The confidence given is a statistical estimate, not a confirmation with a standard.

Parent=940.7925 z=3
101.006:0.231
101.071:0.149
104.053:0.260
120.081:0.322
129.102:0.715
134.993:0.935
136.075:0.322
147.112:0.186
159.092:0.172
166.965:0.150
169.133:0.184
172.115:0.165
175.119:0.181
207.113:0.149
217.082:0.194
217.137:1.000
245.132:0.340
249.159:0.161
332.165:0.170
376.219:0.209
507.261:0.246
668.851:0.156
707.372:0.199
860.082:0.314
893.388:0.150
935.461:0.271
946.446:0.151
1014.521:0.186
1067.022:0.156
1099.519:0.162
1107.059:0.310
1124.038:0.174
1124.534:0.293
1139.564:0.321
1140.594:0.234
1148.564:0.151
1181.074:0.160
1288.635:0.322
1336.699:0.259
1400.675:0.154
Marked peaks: 147.11 is y1 | 376.22 is y3 | 507.26 is y4 | 707.37 is y6 | 1139.56 is y10 | 1400.68 is y12 | 1124.04 is y20++ | 1288.64 is y23++ | 245.13 is b2 | 332.17 is b3 | 946.45 is b8 | 129.10 is y1-H2O | 1099.52 is b20-NH3++ | 1148.56 is b21-H2O++ | 217.14 is a2 | 217.08 is internal SE | 101.07 is imm. Q | 104.05 is imm. M | 120.08 is imm. F | 1124.53 is y20++ isotope
Proposed sequence: MISEIDKEGTGKMNFGDFLTVMTQK
Conf.: very likely
Modified residues: none
Theoretical neutral mass: 2819.3544 Da
Precursor error: +0.5 ppm
Matched intensity: 54%
Protein match: Centrin-2 (CETN2, P41208)
Protein's organism: Homo sapiens
Measured neutral mass: 2819.356 Da
Residues the ladder does not order: M1-I2, E4-I5, D6-E8, G9-M13, N14-F15, G16-L19, T20-V21, T23-Q24

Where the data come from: Source organism: Homo sapiens. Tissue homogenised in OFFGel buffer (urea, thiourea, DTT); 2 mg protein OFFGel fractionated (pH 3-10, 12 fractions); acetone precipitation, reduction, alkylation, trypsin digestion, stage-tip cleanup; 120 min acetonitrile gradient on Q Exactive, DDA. Proteolytic enzyme: trypsin. Tandem mass spectra were obtained by HCD.